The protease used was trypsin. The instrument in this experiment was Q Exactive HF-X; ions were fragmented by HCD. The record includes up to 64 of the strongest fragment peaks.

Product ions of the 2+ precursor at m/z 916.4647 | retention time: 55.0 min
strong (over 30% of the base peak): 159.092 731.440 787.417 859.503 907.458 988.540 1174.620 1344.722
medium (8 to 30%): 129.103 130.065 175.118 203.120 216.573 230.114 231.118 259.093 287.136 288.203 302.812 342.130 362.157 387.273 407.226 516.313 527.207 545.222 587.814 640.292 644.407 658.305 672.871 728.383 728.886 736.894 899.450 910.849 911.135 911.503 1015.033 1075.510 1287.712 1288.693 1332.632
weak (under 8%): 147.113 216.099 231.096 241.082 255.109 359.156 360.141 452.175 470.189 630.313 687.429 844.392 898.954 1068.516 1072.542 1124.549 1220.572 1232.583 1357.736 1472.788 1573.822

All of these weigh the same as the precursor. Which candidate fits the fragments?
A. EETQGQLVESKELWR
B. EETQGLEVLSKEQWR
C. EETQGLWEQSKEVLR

EETQGLWEQSKEVLR, labeled C.

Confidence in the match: 99%
Ions assigned: imm W 159.09, y1 175.12, internal QS 216.10, internal TQ 230.11, a2 231.10, b2-H2O 241.08, b2 259.09, internal TQG 287.14, y2 288.20, b3-H2O 342.13, internal ETQ 359.16, b3 360.14, y3 387.27, b4-H2O 470.19, y4 516.31, b5-H2O 527.21, b5 545.22, y9(2+) 587.81, a6 630.31, b6-H2O 640.29, y5 644.41, b6 658.31, y11(2+) 672.87, y12-NH3(2+) 728.38, y12-NH3(2+) isotope 728.89, y6 731.44, y12(2+) 736.89, y13(2+) 787.42, b7 844.39, y7 859.50, precursor-H2O(2+) 907.46, y8 988.54, y9 1174.62, y10 1287.71, y11 1344.72, y12 1472.79, y13 1573.82